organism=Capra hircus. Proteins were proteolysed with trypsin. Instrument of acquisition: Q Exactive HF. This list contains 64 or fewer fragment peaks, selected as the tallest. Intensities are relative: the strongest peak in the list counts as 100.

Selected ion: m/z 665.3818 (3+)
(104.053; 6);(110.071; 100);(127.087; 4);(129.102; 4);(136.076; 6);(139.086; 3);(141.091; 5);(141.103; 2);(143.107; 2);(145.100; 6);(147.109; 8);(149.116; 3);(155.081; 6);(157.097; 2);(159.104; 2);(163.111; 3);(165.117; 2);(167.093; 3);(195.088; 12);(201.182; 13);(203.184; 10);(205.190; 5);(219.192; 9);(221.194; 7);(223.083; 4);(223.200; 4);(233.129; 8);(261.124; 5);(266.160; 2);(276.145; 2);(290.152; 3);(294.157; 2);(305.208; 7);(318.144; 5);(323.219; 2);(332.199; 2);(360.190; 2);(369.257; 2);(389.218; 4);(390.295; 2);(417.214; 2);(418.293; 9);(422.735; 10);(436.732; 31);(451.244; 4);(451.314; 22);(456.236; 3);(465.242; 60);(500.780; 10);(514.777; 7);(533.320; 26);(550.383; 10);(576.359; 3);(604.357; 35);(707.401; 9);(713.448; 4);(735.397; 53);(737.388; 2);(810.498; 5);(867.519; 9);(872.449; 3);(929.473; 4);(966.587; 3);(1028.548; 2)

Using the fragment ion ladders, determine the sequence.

The precursor sits at m/z 665.3818 with charge 3+, so the neutral mass is 1993.124 Da.

With water plus a proton (19.018) as the starting point, the y ladder from the C-terminus reads:
y1 451.314: +432.296 = K(+304.21)
y2 550.383: +99.069 = V
y3 713.448: +163.065 = Y
y4 810.498: +97.050 = P
y5 867.519: +57.021 = G
y6 966.587: +99.068 = V
Last y -> MH+ (whole peptide): 1027.54 = an unread stretch

The b series is read from the N-terminus and starts from a proton (1.007):
b1 418.293: +417.286 = L/I with the terminal +304.21
b2 533.320: +115.027 = D
b3 604.357: +71.037 = A
b4 735.397: +131.040 = M
b5 872.449: +137.052 = H
b6 929.473: +57.024 = G
b7 1028.548: +99.075 = V

[iTRAQ8plex]-IDAMHGVVGPYVK[iTRAQ8plex] matches; calculated mass 1993.128 Da. The mass differences alone cannot distinguish L from I.

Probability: 0.99
Identified fragments: 451.314: y(1), 550.383: y(2), 713.448: y(3), 810.498: y(4), 867.519: y(5), 966.587: y(6), 418.293: b(1), 533.320: b(2), 604.357: b(3), 735.397: b(4), 872.449: b(5), 436.732: b(5)^2, 929.473: b(6), 465.242: b(6)^2, 1028.548: b(7), 514.777: b(7)^2, 456.236: b(6)-H2O^2, 390.295: a(1), 576.359: a(3), 707.401: a(4), 127.087: internal GP-CO, 129.102: internal GV-CO, 155.081: internal GP, 157.097: internal GV, 167.093: internal HG-CO, 195.088: internal HG, 233.129: internal PY-CO, 261.124: internal PY, 294.157: internal HGV, 318.144: internal GPY, 360.190: internal PYV, 417.214: internal VGPY, 104.053: immonium M, 110.071: immonium H, 136.076: immonium Y, 305.208: whole tag